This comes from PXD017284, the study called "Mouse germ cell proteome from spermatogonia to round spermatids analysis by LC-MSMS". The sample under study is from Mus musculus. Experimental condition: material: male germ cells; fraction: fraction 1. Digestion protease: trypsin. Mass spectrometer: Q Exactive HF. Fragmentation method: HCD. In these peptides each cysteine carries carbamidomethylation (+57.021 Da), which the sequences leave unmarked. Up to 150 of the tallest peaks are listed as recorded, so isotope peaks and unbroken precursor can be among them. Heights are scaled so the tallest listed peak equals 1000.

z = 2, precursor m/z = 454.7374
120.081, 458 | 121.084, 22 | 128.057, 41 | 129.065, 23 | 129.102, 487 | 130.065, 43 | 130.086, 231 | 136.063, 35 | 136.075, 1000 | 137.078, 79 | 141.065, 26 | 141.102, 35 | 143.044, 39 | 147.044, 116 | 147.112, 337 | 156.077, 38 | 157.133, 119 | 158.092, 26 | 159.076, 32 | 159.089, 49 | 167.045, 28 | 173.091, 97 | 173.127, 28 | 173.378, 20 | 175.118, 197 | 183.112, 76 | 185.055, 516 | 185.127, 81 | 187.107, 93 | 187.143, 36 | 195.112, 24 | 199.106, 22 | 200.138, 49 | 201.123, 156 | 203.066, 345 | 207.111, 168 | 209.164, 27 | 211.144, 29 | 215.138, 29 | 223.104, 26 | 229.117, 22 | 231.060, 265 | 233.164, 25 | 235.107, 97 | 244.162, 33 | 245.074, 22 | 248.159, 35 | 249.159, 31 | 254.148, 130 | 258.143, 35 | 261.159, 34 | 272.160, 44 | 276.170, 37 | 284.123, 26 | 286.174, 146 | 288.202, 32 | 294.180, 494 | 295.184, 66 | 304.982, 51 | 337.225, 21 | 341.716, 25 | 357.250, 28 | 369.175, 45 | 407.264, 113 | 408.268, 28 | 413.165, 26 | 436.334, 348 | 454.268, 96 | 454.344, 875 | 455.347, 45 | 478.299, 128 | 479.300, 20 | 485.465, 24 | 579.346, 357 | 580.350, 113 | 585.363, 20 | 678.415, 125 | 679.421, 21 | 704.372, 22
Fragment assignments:
147.112: y1 +K
294.180: y2 +F
407.264: y3 +I
478.299: y4 +A
579.346: y5 +T
678.415: y6 +V
231.060: b2 +DD
129.102: y1-H2O
130.086: y1-NH3
276.170: y2-H2O
413.165: b4-H2O
203.066: a2
254.148: internal VTA-H2O
272.160: internal VTA
286.174: internal TAI
120.081: imm F
121.084: imm F M+1
295.184: y2 M+1
408.268: y3 M+1
479.300: y4 M+1
580.350: y5 M+1
679.421: y6 M+1
Interpretation: DDVTAIFK (confident, 99%)
Chemical formula: C41H65N9O14 | Intensity explained: 43% | Backbone bonds with an ion: 6 of 7 | From protein: Hamartin (Tsc1, Q9EP53) | Order taken from the database: none